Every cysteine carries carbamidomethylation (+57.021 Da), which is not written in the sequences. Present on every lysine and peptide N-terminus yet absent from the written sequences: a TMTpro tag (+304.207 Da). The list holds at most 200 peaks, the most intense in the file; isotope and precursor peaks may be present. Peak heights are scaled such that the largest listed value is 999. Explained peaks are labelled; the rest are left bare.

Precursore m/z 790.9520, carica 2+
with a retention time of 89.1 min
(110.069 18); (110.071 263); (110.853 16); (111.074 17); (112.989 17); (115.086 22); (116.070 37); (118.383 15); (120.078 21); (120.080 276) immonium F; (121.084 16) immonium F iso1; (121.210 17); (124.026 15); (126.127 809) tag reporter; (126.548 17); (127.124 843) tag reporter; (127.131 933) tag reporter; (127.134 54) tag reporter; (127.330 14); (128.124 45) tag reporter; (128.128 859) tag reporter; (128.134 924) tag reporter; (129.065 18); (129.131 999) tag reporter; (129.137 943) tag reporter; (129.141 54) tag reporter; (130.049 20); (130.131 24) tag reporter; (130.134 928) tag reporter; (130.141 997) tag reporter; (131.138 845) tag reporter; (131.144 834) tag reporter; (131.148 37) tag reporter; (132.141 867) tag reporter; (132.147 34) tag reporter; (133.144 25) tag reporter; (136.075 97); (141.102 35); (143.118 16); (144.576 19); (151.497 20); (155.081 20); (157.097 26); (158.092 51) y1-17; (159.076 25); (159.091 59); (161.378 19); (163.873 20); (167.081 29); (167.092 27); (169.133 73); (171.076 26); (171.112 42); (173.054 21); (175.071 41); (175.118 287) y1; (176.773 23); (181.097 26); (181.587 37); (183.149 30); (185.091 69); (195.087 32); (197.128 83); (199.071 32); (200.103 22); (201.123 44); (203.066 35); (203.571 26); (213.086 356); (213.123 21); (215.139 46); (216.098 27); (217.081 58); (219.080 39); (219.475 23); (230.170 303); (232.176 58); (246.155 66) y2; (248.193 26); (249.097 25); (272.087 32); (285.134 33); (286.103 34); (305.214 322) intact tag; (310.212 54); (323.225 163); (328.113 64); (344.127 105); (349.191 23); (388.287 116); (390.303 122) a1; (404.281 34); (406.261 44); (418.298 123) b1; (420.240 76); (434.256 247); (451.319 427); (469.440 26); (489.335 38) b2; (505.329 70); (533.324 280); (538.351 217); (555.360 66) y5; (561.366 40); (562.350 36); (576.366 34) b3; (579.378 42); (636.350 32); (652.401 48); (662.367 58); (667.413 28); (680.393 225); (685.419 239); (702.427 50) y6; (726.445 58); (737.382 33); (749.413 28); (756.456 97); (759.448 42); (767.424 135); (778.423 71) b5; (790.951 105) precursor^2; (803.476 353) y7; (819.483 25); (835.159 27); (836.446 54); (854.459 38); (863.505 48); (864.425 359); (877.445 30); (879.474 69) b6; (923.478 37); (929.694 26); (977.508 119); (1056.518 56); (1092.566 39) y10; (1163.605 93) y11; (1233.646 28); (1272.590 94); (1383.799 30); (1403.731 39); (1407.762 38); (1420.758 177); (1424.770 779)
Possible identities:
1) LASSDTFPVIAR	99%
Modifications: only the fixed ones | Matched intensity: 63% | Bonds covered: 8 of 11 | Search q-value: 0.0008 | Protein match: Cyclin-dependent kinase inhibitor 1C (Cdkn1c, P49919) | Position in protein: 17-28 | Organism: Mus musculus | Observed mass: 1579.889 Da | Stretches of unproven order: S4-D5, P8-I10

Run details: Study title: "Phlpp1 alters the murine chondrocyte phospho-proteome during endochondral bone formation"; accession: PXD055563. The material is from Mus musculus. Conditions of this sample: material: chondrocytes; extract: total protein (unenriched); fraction: 09. The proteins underwent trypsin digestion. These spectra were measured on Orbitrap Fusion Lumos.